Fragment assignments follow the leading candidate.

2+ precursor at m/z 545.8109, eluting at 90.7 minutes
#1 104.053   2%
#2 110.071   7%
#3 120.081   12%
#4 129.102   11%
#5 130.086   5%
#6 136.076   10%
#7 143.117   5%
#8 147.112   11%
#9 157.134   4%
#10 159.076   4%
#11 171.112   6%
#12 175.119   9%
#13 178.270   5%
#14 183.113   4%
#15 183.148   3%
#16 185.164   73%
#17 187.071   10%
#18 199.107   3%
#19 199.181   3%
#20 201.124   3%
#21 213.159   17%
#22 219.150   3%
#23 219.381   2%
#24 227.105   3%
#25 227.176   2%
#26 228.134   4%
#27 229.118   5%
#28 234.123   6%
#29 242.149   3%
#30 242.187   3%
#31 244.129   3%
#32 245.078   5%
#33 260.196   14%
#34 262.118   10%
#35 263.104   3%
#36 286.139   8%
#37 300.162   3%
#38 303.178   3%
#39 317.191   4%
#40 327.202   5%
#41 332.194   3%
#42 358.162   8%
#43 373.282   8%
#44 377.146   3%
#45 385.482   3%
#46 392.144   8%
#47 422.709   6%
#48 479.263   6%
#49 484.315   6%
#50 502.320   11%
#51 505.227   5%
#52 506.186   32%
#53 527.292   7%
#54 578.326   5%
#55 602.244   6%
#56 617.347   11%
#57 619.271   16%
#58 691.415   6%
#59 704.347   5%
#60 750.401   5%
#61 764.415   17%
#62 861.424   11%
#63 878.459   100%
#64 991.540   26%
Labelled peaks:
147.112,y1
260.196,y2
373.282,y3
502.320,y4
617.347,y5
764.415,y6
878.459,y7
991.540,y8
213.159,b2
327.202,b3
129.102,y1-H2O
130.086,y1-NH3
242.187,y2-H2O
484.315,y4-H2O
861.424,y7-NH3
185.164,a2
199.181,IL-CO internal
227.176,IL internal
228.134,LN internal
234.123,NF-CO internal
245.078,DE internal
262.118,NF internal
263.104,FD internal
358.162,DEI internal
377.146,NFD internal
392.144,FDE internal
505.227,FDEI internal
506.186,NFDE internal
120.081,immonium F
Proposed peptide: VLNFDEILK
ID confidence: very strong
Modifications: none | Molecular formula: C51H83N11O15 | Mass error: +0.2 ppm | Backbone bonds with an ion: 8 of 8 | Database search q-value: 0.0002 | Observed mass: 1089.607 Da
Probably mixed in: DAVLLVFANK (2+), giving b2 187.071, b3 286.139, y3 332.194, y4 479.263, y5 578.326, y6 691.415

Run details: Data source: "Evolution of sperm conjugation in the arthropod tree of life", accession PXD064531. Sample conditions: organism: Cuerna striata; material: spermatostyles (pooled from several males); extract: SDS-PAGE gel slice, in-gel tryptic digest; fraction: gel slice 3. Enzyme used for proteolysis: trypsin. Run on Orbitrap Fusion Lumos.